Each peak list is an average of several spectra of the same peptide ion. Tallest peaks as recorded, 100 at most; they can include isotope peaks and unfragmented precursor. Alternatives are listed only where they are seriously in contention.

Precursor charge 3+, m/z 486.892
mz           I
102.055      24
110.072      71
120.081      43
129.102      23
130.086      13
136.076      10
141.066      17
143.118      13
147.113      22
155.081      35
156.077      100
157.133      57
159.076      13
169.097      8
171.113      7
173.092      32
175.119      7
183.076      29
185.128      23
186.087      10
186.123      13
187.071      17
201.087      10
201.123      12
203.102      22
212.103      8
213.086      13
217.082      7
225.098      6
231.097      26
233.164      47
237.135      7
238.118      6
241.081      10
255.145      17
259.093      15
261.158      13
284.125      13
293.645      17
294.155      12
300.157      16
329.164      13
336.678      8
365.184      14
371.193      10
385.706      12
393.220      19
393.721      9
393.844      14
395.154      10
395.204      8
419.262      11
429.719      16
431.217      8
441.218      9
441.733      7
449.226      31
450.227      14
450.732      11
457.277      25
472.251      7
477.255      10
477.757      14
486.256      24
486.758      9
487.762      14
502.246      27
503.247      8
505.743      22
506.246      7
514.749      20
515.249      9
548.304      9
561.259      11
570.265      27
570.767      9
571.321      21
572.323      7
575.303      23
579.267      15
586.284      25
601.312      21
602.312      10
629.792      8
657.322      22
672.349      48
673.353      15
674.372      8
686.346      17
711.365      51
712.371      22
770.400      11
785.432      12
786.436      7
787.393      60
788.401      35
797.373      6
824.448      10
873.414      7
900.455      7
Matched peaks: 102.055 (a1) | 110.072 (imm. H) | 156.077 (y1) | 173.092 (a2) | 183.076 (b2-H2O) | 201.087 (b2) | 237.135 (y2-H2O) | 255.145 (y2) | 284.125 (b3-H2O) | 293.645 (y5 2+) | 294.155 (internal-GHV) | 329.164 (y6 2+) | 385.706 (y7 2+) | 431.217 (y4-H2O) | 441.218 (y8-H2O 2+) | 449.226 (y4) | 450.227 (y4 isotope) | 514.749 (y9 2+) | 515.249 (y9 2+ isotope) | 570.265 (y10-H2O 2+) | 570.767 (y10-H2O 2+ isotope) | 579.267 (y10 2+) | 586.284 (y5) | 629.792 (y11 2+) | 657.322 (y6) | 770.400 (y7)
Possible identities:
  EATEEELAHGHVH: 0.99
Chemical formula: C61H91N19O23; Explained intensity: 31%; Protein: FKBP-type peptidyl-prolyl cis-trans isomerase SlyD (slyD, P0A9K9); Species: Escherichia coli; Order not fixed by the main ion series: E1-A2, G10-H11

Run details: Derived from Escherichia coli. Fragmentation: HCD.